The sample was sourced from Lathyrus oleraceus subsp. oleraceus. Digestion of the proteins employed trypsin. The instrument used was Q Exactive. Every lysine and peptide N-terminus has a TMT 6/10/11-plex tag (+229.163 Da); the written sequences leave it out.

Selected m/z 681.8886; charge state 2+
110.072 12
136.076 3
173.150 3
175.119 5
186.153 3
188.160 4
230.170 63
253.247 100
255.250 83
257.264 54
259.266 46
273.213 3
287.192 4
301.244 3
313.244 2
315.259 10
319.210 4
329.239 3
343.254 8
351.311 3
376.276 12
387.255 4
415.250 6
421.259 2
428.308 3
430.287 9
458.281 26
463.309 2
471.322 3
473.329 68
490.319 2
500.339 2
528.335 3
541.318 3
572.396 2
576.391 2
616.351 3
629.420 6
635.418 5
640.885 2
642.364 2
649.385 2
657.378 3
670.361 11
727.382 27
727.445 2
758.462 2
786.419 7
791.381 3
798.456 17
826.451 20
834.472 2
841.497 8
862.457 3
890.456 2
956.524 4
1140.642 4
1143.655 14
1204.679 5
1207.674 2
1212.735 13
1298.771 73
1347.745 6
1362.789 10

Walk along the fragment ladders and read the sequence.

In neutral form, the 2+ precursor at m/z 681.8886 has a mass of 1361.763 Da.

y fragments, read from the C-terminus, starting with one water and one proton (19.018):
y1 376.276: +357.258 = K(+229.16)
y2 473.329: +97.053 = P
y3 572.396: +99.067 = V
y4 629.420: +57.024 = G
y5 758.462: +129.042 = E
Delta (MH+ - last y): 604.31 = an open gap

From the N-terminus, the b series, with one proton (1.007) as its origin:
b1 343.254: +342.247 = L/I with the terminal +229.16
b2 458.281: +115.027 = D
b(n) 791.381: +333.100 = possibly M(+15.99) + W (order not shown)
b(n) 890.456: +99.075 = V
End of the b ladder to MH+ - H2O: 454.30 = possibly K(+229.16) + P (order not shown)

Given the precursor mass, the b ion at 458.281 and the y ion at 758.462 break bonds that are 147.03 apart: M(+15.99)

The spectrum is assigned to LDM[Oxidation]EGVPK, calculated mass 1361.763 Da. Caveat: nothing in these steps tells L from I.

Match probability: 0.99
Annotated peaks:
ion	m/z
y(2)	473.329
tag ion	230.170
b(5)-CH4SO	727.382
b(2)	458.281
b(6)-CH4SO	826.451
y(1)	376.276
b(4)-CH4SO	670.361
a(1)	315.259
a(2)	430.287
y(6)-CH4SO	841.497
b(1)	343.254
y(4)	629.420
y(7)-CH4SO	956.524
b(3)-CH4SO	541.318
b(5)	791.381
a(6)	862.457
y(5)	758.462
b(6)	890.456
y(3)	572.396
Probable second peptide in the scan: GQIEELSK (2+, m/z 681.41): b(2) 415.250, y(2) 463.309, b(3) 528.335, y(3) 576.391, b(4) 657.378, b(5) 786.419, y(5) 834.472